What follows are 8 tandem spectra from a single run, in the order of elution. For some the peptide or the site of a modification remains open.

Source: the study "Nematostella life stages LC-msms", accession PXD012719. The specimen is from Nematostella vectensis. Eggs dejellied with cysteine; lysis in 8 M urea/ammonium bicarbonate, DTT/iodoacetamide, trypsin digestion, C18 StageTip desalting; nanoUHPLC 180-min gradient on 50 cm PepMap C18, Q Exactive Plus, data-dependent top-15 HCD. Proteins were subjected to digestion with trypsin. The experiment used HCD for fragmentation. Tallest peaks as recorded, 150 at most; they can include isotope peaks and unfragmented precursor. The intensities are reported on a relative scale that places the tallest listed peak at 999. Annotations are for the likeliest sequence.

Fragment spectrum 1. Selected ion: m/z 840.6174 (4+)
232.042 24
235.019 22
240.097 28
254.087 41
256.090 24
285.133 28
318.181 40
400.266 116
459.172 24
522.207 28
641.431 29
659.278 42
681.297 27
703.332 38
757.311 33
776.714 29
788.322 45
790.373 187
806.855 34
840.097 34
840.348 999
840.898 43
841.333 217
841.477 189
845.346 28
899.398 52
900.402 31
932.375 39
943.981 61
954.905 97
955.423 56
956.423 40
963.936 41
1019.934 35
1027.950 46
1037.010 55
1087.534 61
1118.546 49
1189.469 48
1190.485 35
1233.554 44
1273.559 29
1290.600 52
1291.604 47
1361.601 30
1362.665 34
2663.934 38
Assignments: b2 = 285.133; y3 = 400.266; b10-H2O++ = 522.207; b6 = 659.278; b7 = 788.322; y13++ = 806.855; b8 = 845.346; y16++ = 899.398; b9 = 932.375; y17-NH3++ = 954.905; y18++ = 1027.950; b11 = 1189.469
Candidates, best first:
1. HFSEASEGSEQLEQGGAVMC(+57.02)DKDFDSDKPR with an M+3 precursor	probable, 90%
PTMs: carbamidomethylation on C20; Molecular formula: C138H210N40O54S2; Cleavages seen: 10 of 29

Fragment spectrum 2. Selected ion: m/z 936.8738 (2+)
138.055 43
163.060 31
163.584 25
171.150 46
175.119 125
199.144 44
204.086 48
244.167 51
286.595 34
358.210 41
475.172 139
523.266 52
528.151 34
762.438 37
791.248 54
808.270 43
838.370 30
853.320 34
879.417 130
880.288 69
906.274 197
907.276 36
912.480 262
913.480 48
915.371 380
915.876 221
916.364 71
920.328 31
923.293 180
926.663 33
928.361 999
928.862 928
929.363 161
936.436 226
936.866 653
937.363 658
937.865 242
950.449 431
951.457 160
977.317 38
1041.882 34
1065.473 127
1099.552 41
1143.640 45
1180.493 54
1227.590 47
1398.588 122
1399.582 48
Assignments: y1 = 175.119; b3 = 475.172; y5 = 523.266; b6-NH3 = 791.248; b6 = 808.270; y8 = 879.417; b7-NH3 = 906.274; b7-NH3 isotope = 907.276; b7 = 923.293; precursor-NH3++ = 928.361; precursor-NH3++ isotope = 928.862; precursor-NH3++ 2nd isotope = 929.363; y9 = 950.449; y9 isotope = 951.457; b8-NH3 = 977.317; y10 = 1065.473; y11 = 1180.493; y13 = 1398.588; y13 isotope = 1399.582
Candidates, best first:
1. (+43.01)-RC(+57.02)DSMDDAPC(+57.02)VGGSFR	possible, 40%

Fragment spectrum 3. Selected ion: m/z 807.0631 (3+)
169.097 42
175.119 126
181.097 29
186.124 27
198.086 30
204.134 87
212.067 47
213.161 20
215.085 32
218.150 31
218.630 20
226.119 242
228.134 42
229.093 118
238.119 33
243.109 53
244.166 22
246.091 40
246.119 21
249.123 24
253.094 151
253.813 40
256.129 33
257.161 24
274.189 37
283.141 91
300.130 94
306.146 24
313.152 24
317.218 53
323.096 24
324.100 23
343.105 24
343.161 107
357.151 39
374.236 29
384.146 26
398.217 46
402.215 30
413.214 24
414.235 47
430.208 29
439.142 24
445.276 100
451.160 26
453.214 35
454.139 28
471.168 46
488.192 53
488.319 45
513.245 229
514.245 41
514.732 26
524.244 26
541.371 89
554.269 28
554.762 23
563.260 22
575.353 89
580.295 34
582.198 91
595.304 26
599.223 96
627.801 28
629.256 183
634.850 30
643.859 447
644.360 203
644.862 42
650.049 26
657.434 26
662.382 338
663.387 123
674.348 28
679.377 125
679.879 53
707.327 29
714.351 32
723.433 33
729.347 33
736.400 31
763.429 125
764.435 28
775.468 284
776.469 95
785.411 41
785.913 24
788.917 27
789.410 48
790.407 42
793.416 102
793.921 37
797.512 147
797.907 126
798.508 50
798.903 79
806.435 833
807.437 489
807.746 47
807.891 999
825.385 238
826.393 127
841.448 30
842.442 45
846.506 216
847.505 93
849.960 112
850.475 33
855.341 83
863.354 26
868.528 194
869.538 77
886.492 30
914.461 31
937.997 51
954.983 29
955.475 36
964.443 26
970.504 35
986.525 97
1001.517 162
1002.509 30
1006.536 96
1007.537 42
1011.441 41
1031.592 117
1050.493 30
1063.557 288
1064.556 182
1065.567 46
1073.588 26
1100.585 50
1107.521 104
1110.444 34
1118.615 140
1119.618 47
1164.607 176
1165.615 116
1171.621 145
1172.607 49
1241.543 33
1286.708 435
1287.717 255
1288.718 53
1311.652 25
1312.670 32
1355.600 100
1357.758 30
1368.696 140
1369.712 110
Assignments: y1 = 175.119; y2-NH3 = 257.161; y2 = 274.189; internal PQG = 283.141; internal GFT = 306.146; internal PSQ = 313.152; b3 = 398.217; internal PQGF = 430.208; b8-NH3++ = 453.214; y4 = 488.319; b4 = 513.245; b4 isotope = 514.245; b10++ = 554.269; y5 = 575.353; b11++ = 627.801; y6 = 662.382; y6 isotope = 663.387; y7 = 775.468; y7 isotope = 776.469; b7 = 825.385; b7 isotope = 826.393; y8 = 846.506; y8 isotope = 847.505; y9 = 1006.536; y9 isotope = 1007.537; b9 = 1050.493; y10 = 1063.557; y10 isotope = 1064.556; y10 2nd isotope = 1065.567; b10 = 1107.521; y11 = 1164.607; y11 isotope = 1165.615; y13 = 1368.696; y13 isotope = 1369.712
Candidates, best first:
1. FLHDPSQPQGFTGC(+57.02)ALSSTIVR with an M+1 precursor	probable, 85%
PTMs: carbamidomethylation on C14; Molecular formula: C106H164N30O33S; Cleavages seen: 15 of 21

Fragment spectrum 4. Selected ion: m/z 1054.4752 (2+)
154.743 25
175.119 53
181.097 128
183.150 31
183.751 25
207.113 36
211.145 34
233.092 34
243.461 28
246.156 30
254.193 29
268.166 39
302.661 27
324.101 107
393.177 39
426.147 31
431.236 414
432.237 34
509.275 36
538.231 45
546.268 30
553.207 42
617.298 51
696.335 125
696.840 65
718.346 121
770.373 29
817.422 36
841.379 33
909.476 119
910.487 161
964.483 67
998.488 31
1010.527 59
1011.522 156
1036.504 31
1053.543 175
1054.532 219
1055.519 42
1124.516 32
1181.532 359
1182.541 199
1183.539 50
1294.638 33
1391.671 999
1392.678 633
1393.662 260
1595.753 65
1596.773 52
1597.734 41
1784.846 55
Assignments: y1 = 175.119; internal PI-CO = 183.150; internal PI = 211.145; y2 = 246.156; internal PIG = 268.166; b2 = 324.101; internal STGF = 393.177; y4 = 431.236; y4 isotope = 432.237; y5 = 546.268; y6 = 617.298; y13++ = 696.335; y13++ isotope = 696.840; y7 = 718.346; y8 = 817.422; y9 = 964.483; y10 = 1124.516; y11 = 1181.532; y11 isotope = 1182.541; y11 2nd isotope = 1183.539; y13 = 1391.671; y13 isotope = 1392.678; y15 = 1595.753
Candidates, best first:
1. YC(+57.02)STGFPIGC(+57.02)FVTADGQAR with an M+1 precursor	confident, 99%
PTMs: carbamidomethylation on C2 and carbamidomethylation on C10; Molecular formula: C91H135N25O29S2; Cleavages seen: 13 of 18

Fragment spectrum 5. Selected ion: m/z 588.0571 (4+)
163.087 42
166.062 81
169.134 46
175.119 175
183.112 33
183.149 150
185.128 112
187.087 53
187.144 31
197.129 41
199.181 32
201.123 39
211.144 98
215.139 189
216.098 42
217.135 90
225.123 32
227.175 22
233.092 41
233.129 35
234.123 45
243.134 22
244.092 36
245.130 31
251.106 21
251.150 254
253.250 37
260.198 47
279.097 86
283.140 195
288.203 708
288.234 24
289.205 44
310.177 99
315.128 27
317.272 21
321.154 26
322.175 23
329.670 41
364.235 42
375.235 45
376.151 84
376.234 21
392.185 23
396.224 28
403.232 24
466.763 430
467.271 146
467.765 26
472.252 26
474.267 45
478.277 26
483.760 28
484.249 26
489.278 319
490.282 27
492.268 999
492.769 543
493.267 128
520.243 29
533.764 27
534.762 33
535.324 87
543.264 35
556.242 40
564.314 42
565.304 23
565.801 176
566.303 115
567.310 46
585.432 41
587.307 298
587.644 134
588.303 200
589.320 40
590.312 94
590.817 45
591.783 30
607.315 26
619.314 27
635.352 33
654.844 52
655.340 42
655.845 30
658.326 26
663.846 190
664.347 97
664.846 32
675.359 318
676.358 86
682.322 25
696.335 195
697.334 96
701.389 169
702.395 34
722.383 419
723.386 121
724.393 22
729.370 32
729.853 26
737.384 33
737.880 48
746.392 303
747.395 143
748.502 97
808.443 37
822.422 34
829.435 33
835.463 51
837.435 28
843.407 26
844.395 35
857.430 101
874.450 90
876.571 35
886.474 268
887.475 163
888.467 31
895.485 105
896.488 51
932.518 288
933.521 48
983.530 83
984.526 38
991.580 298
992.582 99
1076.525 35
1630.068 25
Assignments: y1 = 175.119; b2 = 251.150; y5-NH3++ = 329.670; b3 = 364.235; y3 = 375.235; internal PYD = 376.151; y4-NH3 = 472.252; b4 = 478.277; y4 = 489.278; y4 isotope = 490.282; b10++ = 590.312; b10++ isotope = 590.817; b11-H2O++ = 654.844; b11-H2O++ isotope = 655.340; b11-H2O++ 2nd isotope = 655.845; b16+++ = 658.326; b11++ = 663.846; b11++ isotope = 664.347; b11++ 2nd isotope = 664.846; y5 = 675.359; y5 isotope = 676.358; y6-NH3 = 729.370; b12++ = 737.384; b12++ isotope = 737.880; y6 = 746.392; y6 isotope = 747.395; y7-NH3 = 857.430; y7 = 874.450
Candidates, best first:
1. IHLNKPTPYDFFQAWNTVR with an M+2 precursor	confident, 99%
PTMs: none; Molecular formula: C111H159N29O28; Cleavages seen: 11 of 18

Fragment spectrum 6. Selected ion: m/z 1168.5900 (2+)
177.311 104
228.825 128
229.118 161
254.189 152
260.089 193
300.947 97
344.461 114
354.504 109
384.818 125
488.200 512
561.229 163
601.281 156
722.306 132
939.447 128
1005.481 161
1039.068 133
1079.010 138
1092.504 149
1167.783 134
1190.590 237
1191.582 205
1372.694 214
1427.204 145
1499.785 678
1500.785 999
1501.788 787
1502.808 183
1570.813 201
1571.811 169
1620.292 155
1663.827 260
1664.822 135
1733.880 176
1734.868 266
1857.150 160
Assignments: b3 = 260.089; b5 = 488.200; b6 = 601.281; y11 = 1190.590; y14 = 1499.785; y14 isotope = 1500.785; y14 2nd isotope = 1501.788; y15 = 1570.813; y15 isotope = 1571.811; y16 = 1733.880
Candidates, best first:
1. SGDIDIYAPLVVSGAGFFNTYK with an M+2 precursor	probable, 90%
PTMs: none; Molecular formula: C109H160N24O33; Cleavages seen: 6 of 21

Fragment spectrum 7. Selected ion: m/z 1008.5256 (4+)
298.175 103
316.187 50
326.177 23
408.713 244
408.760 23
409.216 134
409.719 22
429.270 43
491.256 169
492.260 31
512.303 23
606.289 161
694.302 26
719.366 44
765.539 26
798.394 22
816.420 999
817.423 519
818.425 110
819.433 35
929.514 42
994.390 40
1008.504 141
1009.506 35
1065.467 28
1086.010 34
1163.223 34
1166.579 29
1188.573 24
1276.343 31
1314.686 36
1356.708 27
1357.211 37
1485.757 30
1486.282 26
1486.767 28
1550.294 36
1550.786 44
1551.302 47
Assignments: b3-H2O = 298.175; b3 = 316.187; y8++ = 408.713; y8++ isotope = 409.216; y8++ 2nd isotope = 409.719; b4 = 429.270; y5 = 491.256; y5 isotope = 492.260; y6 = 606.289; y7 = 719.366; y8 = 816.420; y8 isotope = 817.423; y8 2nd isotope = 818.425; y8 3rd isotope = 819.433; y9 = 929.514; b26++ = 1485.757; b27++ = 1550.294; b27++ isotope = 1550.786
Candidates, best first:
1. TTIILTQLIGNYAKEFEVGEDKYTIEEIPLDSGATR with an M+3 precursor	possible, 55%

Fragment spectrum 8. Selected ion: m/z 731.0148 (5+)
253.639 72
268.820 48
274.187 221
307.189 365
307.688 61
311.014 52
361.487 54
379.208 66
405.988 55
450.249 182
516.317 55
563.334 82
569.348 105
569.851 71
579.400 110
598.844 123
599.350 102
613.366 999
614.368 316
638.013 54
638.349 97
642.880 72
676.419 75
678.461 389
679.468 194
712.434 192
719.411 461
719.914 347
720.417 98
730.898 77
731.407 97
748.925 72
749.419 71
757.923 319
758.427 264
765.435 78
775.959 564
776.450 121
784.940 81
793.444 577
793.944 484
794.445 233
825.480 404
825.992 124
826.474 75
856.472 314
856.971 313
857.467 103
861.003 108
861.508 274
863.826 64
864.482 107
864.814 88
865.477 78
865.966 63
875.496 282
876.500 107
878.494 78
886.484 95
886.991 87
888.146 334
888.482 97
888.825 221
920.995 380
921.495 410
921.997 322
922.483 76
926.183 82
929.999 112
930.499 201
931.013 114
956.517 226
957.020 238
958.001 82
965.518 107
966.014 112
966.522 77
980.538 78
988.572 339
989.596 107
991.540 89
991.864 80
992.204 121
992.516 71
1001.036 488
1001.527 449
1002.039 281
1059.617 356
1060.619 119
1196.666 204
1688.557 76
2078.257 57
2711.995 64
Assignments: y2 = 274.187; y5++ = 307.189; y5++ isotope = 307.688; internal GALH = 379.208; y4 = 516.317; b11++ = 569.348; b11++ isotope = 569.851; b5 = 579.400; y10++ = 598.844; y10++ isotope = 599.350; y5 = 613.366; y5 isotope = 614.368; b12++ = 642.880; b6 = 678.461; b6 isotope = 679.468; y6 = 712.434; y13++ = 719.411; y13++ isotope = 719.914; y13++ 2nd isotope = 720.417; b14-H2O++ = 748.925; b14++ = 757.923; b14++ isotope = 758.427; y14++ = 775.959; b15-NH3++ = 784.940; b15++ = 793.444; b15++ isotope = 793.944; b15++ 2nd isotope = 794.445; y15++ = 825.480; y16++ = 861.003; y16++ isotope = 861.508; b25+++ = 864.482; b25+++ isotope = 864.814; y7 = 875.496; y7 isotope = 876.500; b16++ = 886.484; b16++ isotope = 886.991; b26+++ = 888.146; b26+++ isotope = 888.482; b17-H2O++ = 920.995; b17-H2O++ isotope = 921.495; b17-H2O++ 2nd isotope = 921.997; b17++ = 929.999; b17++ isotope = 930.499; b18-H2O++ = 956.517; b18-H2O++ isotope = 957.020; b18++ = 965.518; b18++ isotope = 966.014; b18++ 2nd isotope = 966.522; y8 = 988.572; y28+++ = 991.540; b19-NH3++ = 992.516; b19++ = 1001.036; y9 = 1059.617; y9 isotope = 1060.619; y10 = 1196.666
Candidates, best first:
1. RPLLVVPPGAHFTEAWSAAVLGALHALYVPIEVR with an M+1 precursor	confident, 99%
PTMs: none; Molecular formula: C173H269N45O42; Cleavages seen: 20 of 33